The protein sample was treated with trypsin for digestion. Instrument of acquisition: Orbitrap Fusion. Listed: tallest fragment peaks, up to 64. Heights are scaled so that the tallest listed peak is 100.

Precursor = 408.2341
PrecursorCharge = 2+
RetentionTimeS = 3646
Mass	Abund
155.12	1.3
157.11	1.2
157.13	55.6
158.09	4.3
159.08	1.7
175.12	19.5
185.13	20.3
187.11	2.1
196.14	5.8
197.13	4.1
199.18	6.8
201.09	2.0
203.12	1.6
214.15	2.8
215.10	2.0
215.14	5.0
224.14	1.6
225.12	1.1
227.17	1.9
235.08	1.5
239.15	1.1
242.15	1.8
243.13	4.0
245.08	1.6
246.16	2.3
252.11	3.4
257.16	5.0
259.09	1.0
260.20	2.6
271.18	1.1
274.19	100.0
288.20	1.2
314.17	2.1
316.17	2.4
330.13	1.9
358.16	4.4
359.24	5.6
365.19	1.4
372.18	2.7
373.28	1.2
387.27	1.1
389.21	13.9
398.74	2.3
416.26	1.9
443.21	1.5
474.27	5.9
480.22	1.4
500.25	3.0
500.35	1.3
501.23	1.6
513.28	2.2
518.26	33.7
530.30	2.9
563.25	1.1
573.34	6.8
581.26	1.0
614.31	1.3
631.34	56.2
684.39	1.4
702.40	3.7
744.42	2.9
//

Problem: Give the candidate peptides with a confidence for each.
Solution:
* ALIEDVR (confidence 99%)

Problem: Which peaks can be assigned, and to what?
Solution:
* 175.12 = y1
* 274.19 = y2
* 389.21 = y3
* 518.26 = y4
* 631.34 = y5
* 316.17 = y5^2
* 744.42 = y6
* 185.13 = b2
* 157.11 = y1-H2O
* 158.09 = y1-NH3
* 257.16 = y2-NH3
* 372.18 = y3-NH3
* 500.25 = y4-H2O
* 501.23 = y4-NH3
* 614.31 = y5-NH3
* 157.13 = a2
* 187.11 = int(DV-CO)
* 199.18 = int(LI-CO)
* 215.10 = int(DV)
* 215.14 = int(IE-CO)
* 225.12 = int(IE-H2O)
* 227.17 = int(LI)
* 243.13 = int(IE)
* 245.08 = int(ED)
* 358.16 = int(IED)

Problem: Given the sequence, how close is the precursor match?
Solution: Expected m/z 408.2347; deviation -1.5 ppm.

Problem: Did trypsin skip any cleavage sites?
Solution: Missed sites: 0.

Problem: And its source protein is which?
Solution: Phenylalanine--tRNA ligase beta subunit (pheT, Q5LMS3, Ruegeria pomeroyi), residues 736 to 742.